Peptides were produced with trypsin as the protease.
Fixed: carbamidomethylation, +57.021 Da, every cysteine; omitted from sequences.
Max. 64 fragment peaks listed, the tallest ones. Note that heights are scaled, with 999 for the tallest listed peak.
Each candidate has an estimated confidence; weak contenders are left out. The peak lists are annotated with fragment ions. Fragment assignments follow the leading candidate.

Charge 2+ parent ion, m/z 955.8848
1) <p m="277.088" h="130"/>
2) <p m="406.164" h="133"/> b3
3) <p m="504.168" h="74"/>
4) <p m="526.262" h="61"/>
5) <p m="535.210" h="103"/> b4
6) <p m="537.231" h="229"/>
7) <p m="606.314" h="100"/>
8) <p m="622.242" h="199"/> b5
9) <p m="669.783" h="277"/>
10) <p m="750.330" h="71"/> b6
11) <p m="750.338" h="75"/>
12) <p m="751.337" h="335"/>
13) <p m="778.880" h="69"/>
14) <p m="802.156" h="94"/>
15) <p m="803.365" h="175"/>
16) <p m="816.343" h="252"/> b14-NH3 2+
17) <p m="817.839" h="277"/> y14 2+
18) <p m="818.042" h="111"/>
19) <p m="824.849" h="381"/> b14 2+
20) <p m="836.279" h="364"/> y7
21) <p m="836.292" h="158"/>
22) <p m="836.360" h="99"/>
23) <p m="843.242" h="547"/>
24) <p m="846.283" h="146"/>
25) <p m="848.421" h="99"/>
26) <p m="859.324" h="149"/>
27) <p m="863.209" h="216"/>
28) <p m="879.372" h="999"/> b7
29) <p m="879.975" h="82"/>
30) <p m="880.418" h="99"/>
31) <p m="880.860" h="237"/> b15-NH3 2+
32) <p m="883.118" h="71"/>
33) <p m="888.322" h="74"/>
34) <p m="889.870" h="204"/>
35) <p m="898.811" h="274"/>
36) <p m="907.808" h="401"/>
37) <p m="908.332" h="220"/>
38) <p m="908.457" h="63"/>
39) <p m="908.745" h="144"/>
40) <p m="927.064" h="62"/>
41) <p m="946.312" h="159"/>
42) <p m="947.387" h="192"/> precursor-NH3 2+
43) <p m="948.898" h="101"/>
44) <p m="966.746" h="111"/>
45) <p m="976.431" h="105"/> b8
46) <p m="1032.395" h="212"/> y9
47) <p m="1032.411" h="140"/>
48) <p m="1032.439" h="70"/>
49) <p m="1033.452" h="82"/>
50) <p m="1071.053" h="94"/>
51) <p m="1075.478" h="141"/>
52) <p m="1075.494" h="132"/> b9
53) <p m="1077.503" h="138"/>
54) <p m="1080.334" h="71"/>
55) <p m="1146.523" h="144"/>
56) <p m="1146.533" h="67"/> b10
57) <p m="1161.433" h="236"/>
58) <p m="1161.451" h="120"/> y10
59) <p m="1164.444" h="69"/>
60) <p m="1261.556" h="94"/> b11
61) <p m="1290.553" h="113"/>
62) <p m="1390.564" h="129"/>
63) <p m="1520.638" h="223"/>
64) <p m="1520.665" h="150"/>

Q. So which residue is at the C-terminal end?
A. Aspartate, i.e. D.

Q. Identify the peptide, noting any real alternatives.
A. FEEESKEPVADEEEED
Match probability: 99%

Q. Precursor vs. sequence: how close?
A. The error is -2.0 ppm relative to the theoretical m/z of 955.8867.

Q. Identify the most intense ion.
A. m/z 879.372: b7, the first 7 residues (FEEESKE), charge 1+.

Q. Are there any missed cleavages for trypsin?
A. 1 (after K6).